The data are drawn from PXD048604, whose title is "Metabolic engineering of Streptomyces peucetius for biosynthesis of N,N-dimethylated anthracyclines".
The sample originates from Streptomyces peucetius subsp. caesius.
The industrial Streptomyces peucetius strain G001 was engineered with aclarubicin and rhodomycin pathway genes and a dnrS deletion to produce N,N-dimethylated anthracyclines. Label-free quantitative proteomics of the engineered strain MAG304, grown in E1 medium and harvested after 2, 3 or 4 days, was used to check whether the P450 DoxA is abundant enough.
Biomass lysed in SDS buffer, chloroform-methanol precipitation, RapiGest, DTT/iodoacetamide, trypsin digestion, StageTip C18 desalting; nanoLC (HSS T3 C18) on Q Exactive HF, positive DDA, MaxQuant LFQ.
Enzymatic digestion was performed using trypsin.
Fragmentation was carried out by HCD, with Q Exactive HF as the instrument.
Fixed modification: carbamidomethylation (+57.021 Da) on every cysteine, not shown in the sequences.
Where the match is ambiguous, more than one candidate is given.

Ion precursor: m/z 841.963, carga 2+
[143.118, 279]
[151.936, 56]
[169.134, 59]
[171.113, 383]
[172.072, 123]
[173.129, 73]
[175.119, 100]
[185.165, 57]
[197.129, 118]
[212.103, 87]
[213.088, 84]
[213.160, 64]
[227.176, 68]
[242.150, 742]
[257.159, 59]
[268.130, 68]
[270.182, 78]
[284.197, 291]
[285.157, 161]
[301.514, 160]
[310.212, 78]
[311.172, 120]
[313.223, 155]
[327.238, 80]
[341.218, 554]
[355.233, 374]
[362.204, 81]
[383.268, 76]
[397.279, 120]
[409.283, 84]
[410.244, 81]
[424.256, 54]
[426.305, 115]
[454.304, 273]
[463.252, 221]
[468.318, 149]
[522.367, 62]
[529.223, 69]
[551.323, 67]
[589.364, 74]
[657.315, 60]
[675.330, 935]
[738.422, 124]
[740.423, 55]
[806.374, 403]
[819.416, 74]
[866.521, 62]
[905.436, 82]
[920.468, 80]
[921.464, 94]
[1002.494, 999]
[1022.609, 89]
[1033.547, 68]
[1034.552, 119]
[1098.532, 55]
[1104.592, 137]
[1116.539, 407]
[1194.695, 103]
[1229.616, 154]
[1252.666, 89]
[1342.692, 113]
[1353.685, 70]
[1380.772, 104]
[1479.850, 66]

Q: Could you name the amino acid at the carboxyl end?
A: K = lysine.

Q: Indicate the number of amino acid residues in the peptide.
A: 16 residues long.

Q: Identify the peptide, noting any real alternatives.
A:
1. AVAVLLNPVMPDTSQK (almost certain)

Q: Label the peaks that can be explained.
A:
143.118 a2
169.134 internal PV-CO
171.113 b2
185.165 internal VL-CO
197.129 internal PV
212.103 internal NP
213.088 internal PD
213.160 internal VL
227.176 internal LL
242.150 b3
257.159 y2-H2O
270.182 internal VAV
284.197 internal AVL
311.172 internal NPV
313.223 a4
341.218 b4
362.204 y3
383.268 internal VAVL
397.279 internal AVLL
424.256 internal LNPV
426.305 a5
454.304 b5
463.252 y4
529.223 internal PDTSQ
657.315 y6-H2O
675.330 y6
806.374 y7
905.436 y8
1002.494 y9
1098.532 y10-H2O
1116.539 y10
1229.616 y11
1342.692 y12
Another precursor seems to contribute: NGLEVDSNTIVWTAGVKPNPALAR (3+, m/z 841.45): b2 172.072, y1 175.119, b3 285.157, y7 738.422, y8 866.521, y10 1022.609, y12 1194.695, y13 1380.772, y14 1479.850